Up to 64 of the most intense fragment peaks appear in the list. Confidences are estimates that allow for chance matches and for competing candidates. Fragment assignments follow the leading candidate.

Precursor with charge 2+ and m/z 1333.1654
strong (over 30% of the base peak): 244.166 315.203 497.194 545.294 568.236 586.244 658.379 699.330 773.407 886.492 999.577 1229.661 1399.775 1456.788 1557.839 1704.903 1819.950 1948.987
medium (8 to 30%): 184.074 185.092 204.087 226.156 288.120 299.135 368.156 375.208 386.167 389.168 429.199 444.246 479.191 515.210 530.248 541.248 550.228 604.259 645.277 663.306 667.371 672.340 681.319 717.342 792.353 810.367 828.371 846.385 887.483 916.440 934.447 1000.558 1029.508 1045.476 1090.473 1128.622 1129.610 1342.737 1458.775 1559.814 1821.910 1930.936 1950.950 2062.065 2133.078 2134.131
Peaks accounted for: 1456.788 = y14, 244.166 = y2, 773.407 = y7, 1557.839 = y15, 658.379 = y6, 1229.661 = y11, 1819.950 = y17, 545.294 = y5, 1948.987 = y18, 586.244 = b7-H2O, 1704.903 = y16, 315.203 = y3, 886.492 = y8, 699.330 = b8-H2O, 999.577 = y9, 1399.775 = y13, 444.246 = y4, 604.259 = b7, 717.342 = b8, 1128.622 = y10, 2062.065 = y19, 299.135 = b4-H2O, 828.371 = b9-H2O, 515.210 = b6-H2O, 288.120 = internal-SEA, 226.156 = y2-H2O, 2133.078 = y20, 846.385 = b9, 1342.737 = y12, 389.168 = internal-TSEA, 1090.473 = b11-H2O, 429.199 = internal-ALED, 386.167 = b5-H2O
Ranking:
- GGTTSEALEDFTGGLTELIDLTEAPK, probability 0.99
Modified residues: none; Formula: C115H185N27O45; Share of listed intensity explained: 72%; Bonds covered: 19 of 25; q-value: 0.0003; Neutral mass: 2664.316 Da; Order taken from the database: G1-E6, P25-K26

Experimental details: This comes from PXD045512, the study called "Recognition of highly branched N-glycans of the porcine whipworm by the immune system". This sample is of Trichuris suis origin. Proteins were proteolysed with trypsin. The spectra were recorded on Q Exactive.